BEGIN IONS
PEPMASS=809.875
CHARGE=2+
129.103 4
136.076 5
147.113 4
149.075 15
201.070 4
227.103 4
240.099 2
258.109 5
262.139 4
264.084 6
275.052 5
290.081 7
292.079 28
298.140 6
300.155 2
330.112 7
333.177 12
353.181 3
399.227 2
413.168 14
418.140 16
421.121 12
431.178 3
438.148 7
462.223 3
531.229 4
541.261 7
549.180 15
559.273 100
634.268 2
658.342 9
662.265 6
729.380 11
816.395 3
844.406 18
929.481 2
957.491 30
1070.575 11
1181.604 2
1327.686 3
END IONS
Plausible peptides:
1) MC[+57.0215]EQILDAVPEADK (secure)
Formula: C67H111N17O25S2; Intensity explained: 86%; Backbone bonds with an ion: 12 of 13; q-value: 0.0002; Protein: Uricase (SMACR_02127, A0A8S8ZWE1); Species: Sordaria macrospora; Precursor neutral mass: 1617.735 Da
Interpreted peaks: [(559.273, "y5"), (957.491, "y9"), (292.079, "b2"), (844.406, "y8"), (418.140, "C[+57.0215]EQ internal"), (549.180, "b4"), (413.168, "PEAD internal"), (333.177, "y3"), (421.121, "b3"), (1070.575, "y10"), (729.380, "y7"), (658.342, "y6"), (290.081, "C[+57.0215]E internal"), (541.261, "y5-H2O"), (298.140, "PEA internal"), (662.265, "b5"), (264.084, "a2"), (258.109, "EQ internal"), (129.103, "y1-H2O"), (262.139, "y2"), (227.103, "PE internal"), (147.113, "y1"), (1327.686, "y12"), (462.223, "y4"), (300.155, "LDA internal"), (634.268, "a5"), (240.099, "EQ-H2O internal"), (1181.604, "y11-NH3"), (399.227, "LDAV internal")]

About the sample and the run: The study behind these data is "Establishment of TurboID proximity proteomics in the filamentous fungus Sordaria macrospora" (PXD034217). Source organism: Sordaria macrospora. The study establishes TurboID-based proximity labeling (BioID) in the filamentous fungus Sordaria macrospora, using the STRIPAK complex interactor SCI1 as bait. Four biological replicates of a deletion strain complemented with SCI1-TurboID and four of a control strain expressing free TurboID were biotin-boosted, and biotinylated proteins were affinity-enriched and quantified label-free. Experimental condition: material: mycelium; medium: Sordaria Westergaard's medium with 50 nM biotin and 40 mg/L arginine; time: 4 days growth; treatment: biotin boost 10 µM, 30 min; extract: biotin affinity purification (Strep-Tactin). Protease used: trypsin. MS instrument: Q Exactive HF. Charge deconvolution was applied to those fragments whose charge was readable.